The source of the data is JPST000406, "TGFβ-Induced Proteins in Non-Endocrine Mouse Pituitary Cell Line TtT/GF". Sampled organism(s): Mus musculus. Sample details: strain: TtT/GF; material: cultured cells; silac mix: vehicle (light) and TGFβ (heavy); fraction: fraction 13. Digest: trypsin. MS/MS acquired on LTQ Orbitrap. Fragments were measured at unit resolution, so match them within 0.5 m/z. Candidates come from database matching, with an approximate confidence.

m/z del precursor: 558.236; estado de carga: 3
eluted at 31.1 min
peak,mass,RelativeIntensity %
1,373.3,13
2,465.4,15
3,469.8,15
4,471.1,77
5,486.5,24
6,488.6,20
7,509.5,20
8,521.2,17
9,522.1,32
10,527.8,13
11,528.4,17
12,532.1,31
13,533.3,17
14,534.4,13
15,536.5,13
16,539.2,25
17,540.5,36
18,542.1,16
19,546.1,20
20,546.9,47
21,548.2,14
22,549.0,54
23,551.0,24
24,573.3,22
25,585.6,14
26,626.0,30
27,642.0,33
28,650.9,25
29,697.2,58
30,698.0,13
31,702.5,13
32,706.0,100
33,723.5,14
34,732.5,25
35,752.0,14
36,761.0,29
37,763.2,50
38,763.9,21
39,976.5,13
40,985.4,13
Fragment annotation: 373.3 (y3 +YGK[+6.0201]) | 573.3 (y5 +SL) | 702.5 (y6 +E) | 976.5 (y8 +C[+57.0215]N) | 626.0 (y10²⁺ +HH) | 706.0 (y11²⁺ +C[+57.0215]) | 471.1 (y11³⁺) | 763.2 (y12²⁺ +D) | 509.5 (y12³⁺) | 697.2 (b5) | 551.0 (b8²⁺ +C[+57.0215]NE) | 650.9 (b10²⁺ +SL) | 732.5 (b11²⁺ +Y) | 761.0 (b12²⁺ +G) | 642.0 (b10-H2O²⁺) | 723.5 (b11-H2O²⁺) | 752.0 (b12-H2O²⁺) | 486.5 (y4 or b7²⁺) | 488.6 (y8²⁺ or b11³⁺) | 698.0 (b5 isotope)
Top candidate: FDC[+57.0215]HHC[+57.0215]NESLYGK[+6.0201] (high)
Modified residues: carbamidomethylation on C3, carbamidomethylation on C6 and a heavy SILAC label on K13 | Chemical formula: C64[13C]6H99N21O23S2 | Monoisotopic mass: 1671.6865 Da | Explained intensity: 58% | Bonds covered: 9 of 12 | Protein: Four and a half LIM domains protein 2 (Fhl2, O70433) | Residues: 5-17 | Protein's organism: Mus musculus | Residues whose order the peaks leave open: C6-N7, S9-L10